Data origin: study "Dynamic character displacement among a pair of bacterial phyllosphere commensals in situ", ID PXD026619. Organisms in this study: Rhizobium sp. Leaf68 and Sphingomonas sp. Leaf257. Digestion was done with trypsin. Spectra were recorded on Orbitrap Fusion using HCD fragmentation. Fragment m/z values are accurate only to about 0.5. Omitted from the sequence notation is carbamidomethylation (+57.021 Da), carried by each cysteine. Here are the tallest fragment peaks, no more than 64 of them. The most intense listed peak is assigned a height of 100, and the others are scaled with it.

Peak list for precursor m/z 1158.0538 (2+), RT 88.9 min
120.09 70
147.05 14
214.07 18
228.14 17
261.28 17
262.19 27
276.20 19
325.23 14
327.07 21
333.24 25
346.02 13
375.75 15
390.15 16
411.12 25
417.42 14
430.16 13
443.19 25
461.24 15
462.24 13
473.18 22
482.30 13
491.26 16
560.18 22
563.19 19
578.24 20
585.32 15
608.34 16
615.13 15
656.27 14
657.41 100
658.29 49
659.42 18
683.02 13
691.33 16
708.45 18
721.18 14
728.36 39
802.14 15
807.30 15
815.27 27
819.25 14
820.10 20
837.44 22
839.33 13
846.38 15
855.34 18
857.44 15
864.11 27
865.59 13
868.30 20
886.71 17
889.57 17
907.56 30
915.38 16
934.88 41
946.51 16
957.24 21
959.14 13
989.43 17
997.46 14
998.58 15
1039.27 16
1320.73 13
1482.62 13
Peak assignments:
* 147.05 = y(1) +K
* 333.24 = y(3) +AD
* 461.24 = y(4) +Q
* 657.41 = y(6) +PV
* 728.36 = y(7) +A
* 946.51 = y(9) +MS
* 390.15 = b(4)
* 491.26 = b(5) +T
* 578.24 = b(6) +S
* 473.18 = b(5)-H2O
* 837.44 = b(8)-NH3
* 1482.62 = b(14)-H2O
* 262.19 = y(2) or b(3)
* 560.18 = b(6)-H2O or y(5)
* 120.09 = F immonium
* 658.29 = y(6) iso1
Candidates, best first:
* GGFQTSEFAAPYIMSAPVQADK	very strong, 99%
Calculated mass: 2314.0940 Da
Precursor error: -0.4 ppm
Cleavages seen: 9 of 21
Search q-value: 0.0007
Measured neutral mass: 2314.093 Da